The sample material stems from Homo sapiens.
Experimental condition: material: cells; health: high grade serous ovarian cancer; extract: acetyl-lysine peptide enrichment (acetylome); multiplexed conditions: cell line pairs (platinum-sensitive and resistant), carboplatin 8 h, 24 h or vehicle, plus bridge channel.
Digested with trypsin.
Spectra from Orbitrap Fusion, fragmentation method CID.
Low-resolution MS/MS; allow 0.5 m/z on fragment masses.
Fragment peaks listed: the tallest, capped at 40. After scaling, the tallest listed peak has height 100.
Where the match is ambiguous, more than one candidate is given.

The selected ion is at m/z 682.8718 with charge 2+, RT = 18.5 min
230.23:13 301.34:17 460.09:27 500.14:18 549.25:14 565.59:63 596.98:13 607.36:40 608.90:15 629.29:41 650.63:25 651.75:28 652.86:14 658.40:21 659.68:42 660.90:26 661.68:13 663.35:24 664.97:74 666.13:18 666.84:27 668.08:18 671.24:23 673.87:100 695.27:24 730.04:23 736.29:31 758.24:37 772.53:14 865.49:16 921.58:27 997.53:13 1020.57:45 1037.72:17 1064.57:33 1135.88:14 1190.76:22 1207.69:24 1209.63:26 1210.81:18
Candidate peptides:
#1 [+229.1629]-AAQEEYVK[+42.0106]R - 0.99
Mods: a TMT 6/10/11-plex tag on the N-terminus and acetylation on K8
Molecular formula: C57[13C]4H98N15[15N]O19
Intensity explained: 39%
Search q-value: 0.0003
Source protein: Fructose-bisphosphate aldolase A (ALDOA, P04075)
Organism: Homo sapiens
Observed mass: 1363.729 Da
Residues whose order the peaks leave open: A2-Q3
Peak annotations: 301.34: b1; 500.14: b3; 607.36: y4; 629.29: b4; 673.87: precursor-18^2; 736.29: y5; 758.24: b5; 865.49: y6; 921.58: b6; 1020.57: b7; 1064.57: y8; 1190.76: b8